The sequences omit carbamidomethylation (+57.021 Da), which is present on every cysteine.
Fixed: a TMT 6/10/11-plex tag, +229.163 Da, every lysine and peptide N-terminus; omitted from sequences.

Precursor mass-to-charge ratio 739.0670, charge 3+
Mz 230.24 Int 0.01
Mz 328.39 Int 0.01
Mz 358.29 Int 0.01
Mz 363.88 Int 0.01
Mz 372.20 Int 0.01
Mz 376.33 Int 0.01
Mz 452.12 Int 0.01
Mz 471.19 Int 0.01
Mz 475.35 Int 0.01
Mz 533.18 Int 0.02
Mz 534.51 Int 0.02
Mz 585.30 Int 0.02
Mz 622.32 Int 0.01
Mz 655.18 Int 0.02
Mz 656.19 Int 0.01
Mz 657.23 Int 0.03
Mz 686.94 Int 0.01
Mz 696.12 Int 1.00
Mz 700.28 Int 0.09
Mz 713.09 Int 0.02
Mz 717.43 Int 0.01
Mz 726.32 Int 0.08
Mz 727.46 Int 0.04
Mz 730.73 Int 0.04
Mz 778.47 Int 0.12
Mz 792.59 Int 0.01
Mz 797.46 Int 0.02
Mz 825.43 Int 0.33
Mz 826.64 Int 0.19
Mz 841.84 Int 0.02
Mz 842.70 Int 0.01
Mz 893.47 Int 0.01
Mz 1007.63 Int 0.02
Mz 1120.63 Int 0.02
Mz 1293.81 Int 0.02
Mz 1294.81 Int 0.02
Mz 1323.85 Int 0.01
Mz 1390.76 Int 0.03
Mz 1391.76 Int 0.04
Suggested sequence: AAPEGAVPPEGALGHVATWR, probability 90%
Modifications: only the fixed ones | Explained intensity: 63% | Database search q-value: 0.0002 | Species: Paratrimastix pyriformis | Precursor neutral mass: 2214.179 Da
Interpreted peaks:
- y13++, 696.12
- b6+, 726.32
- b6+ M+1, 727.46
- b7+, 825.43
- y13+, 1390.76
- y13+ M+1, 1391.76

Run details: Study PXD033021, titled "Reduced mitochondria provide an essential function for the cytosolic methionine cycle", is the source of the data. This sample is of Paratrimastix pyriformis origin. Experimental condition: material: cells; tmt channels: differential centrifugation subcellular fractions (LOPIT). The digestion used trypsin. Instrument: Orbitrap Fusion (fragmentation by CID). MS2 resolution: low (0.5 m/z tolerance).